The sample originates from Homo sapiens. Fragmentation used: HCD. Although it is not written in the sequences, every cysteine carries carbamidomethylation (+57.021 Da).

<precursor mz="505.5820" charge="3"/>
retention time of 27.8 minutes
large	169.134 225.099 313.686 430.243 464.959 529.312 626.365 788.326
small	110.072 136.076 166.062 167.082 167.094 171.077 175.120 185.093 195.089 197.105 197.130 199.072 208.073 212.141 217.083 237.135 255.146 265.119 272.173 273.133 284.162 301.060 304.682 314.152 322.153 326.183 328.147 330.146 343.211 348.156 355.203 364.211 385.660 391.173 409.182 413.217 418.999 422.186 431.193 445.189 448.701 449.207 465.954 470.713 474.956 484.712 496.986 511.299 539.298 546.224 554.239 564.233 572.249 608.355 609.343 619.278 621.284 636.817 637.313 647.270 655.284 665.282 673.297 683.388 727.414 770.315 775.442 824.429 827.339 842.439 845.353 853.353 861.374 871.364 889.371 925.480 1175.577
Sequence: SHPSYTDTPVSAPR [almost certain]
Elemental formula: C65H99N19O23
Calculated monoisotopic mass: 1513.7161 Da
Precursor mass error: +5.3 ppm
Share of listed intensity explained: 83%
Taxon: Homo sapiens
Precursor neutral mass: 1513.724 Da
Order not fixed by the main ion series: S1-H2
Annotation: 110.072 is immonium H; 136.076 is immonium Y; 167.082 is int(PS-H2O); 169.134 is int(PV-CO); 175.120 is y1+; 185.093 is int(PS); 197.105 is a2+; 197.130 is int(PV); 199.072 is int(TD-H2O); 217.083 is int(TD); 225.099 is b2+; 255.146 is y2-NH3+; 265.119 is int(YT); 272.173 is y2+; 284.162 is int(PVS); 304.682 is y6-H2O++; 313.686 is y6++; 322.153 is b3+; 326.183 is y3-NH3+; 328.147 is b6-H2O++; 330.146 is int(PSY-H2O); 343.211 is y3+; 348.156 is int(PSY); 355.203 is y7-H2O++; 364.211 is y7++; 385.660 is b7-H2O++; 391.173 is b4-H2O+; 409.182 is b4+; 413.217 is y4-NH3+; 430.243 is y4+; 445.189 is b8++; 449.207 is int(PSYT); 484.712 is b9-H2O++; 511.299 is y5-H2O+; 529.312 is y5+; 554.239 is b5-H2O+; 564.233 is int(PSYTD); 572.249 is b5+; 608.355 is y6-H2O+; 609.343 is y6-NH3+; 626.365 is y6+; 636.817 is y12-H2O++; 637.313 is y12-NH3++; 655.284 is b6-H2O+; 665.282 is int(PSYTDT); 673.297 is b6+; 727.414 is y7+; 770.315 is b7-H2O+; 788.326 is b7+; 824.429 is y8-H2O+; 842.439 is y8+; 861.374 is a8+; 871.364 is b8-H2O+; 889.371 is b8+; 925.480 is y9-H2O+; 1175.577 is y11-H2O+